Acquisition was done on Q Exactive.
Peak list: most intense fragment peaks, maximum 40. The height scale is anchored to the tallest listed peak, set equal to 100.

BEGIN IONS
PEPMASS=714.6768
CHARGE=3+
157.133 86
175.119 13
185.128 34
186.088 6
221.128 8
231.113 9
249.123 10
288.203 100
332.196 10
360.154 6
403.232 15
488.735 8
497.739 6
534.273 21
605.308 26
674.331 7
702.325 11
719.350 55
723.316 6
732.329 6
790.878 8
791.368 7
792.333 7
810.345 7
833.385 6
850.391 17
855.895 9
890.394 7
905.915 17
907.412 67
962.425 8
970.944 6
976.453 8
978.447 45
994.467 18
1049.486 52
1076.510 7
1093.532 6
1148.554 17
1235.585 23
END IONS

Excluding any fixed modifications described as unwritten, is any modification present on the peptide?
Yes. Mods: carbamidomethylation on C7.

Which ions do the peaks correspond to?
157.133 = a2, 175.119 = y1, 185.128 = b2, 186.088 = NA internal, 221.128 = FT-CO internal, 231.113 = FT-H2O internal, 249.123 = FT internal, 288.203 = y2, 332.196 = b3, 360.154 = MDL internal, 403.232 = y3, 488.735 = b9-H2O 2+, 497.739 = b9 2+, 534.273 = y4, 605.308 = y5, 702.325 = y6-NH3, 719.350 = y6, 790.878 = y15 2+, 791.368 = y15 2+ 13C, 850.391 = y7, 905.915 = y17 2+, 970.944 = y18-NH3 2+, 976.453 = b9-H2O, 978.447 = y9, 994.467 = b9, 1049.486 = y10, 1076.510 = b10-NH3, 1093.532 = b10, 1148.554 = y11

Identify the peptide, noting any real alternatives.
1) AIFTEGC[Carbamidomethyl]KSVAAGMNAMDLR, 99%

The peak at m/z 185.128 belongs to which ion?
Ion: b2. m/z: 185.128. Corresponds to the first 2 residues (AI), charge 1+.